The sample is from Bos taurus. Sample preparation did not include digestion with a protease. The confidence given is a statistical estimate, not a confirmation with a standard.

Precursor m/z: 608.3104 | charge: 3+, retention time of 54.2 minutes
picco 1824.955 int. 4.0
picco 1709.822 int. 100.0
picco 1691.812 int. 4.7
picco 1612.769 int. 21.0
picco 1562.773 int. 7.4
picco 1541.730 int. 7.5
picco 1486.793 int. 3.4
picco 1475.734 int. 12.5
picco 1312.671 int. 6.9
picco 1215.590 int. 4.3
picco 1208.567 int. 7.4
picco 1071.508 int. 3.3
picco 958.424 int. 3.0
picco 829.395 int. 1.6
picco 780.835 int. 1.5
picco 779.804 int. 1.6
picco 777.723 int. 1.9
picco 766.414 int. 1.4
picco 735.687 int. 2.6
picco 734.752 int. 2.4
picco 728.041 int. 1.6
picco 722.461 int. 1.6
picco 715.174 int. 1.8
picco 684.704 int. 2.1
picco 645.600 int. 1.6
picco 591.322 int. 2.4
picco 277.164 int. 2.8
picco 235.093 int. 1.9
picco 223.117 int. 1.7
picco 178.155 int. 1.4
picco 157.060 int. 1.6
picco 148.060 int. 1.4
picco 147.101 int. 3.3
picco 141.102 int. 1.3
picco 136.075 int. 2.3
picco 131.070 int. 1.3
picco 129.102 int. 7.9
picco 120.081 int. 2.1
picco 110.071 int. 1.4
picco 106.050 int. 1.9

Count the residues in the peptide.
Residues: 15.

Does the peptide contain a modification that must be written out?
No, there is none to report.

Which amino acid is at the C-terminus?
It is glutamate (E).

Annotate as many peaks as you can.
y1 +E (148.060); y2 +S (235.093); y7 (958.424); y8 +I (1071.508); y9 +H (1208.567); y12 +AYV (1541.730); y13 +A (1612.769); y14 +P (1709.822); y14-18 (1691.812); H immonium (110.071); F immonium (120.081); Y immonium (136.075)

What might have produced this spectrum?
IPAAYVHIERQFYSE, probability 99%

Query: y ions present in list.
y1, y2, y7, y8, y9, y12, y13 and y14.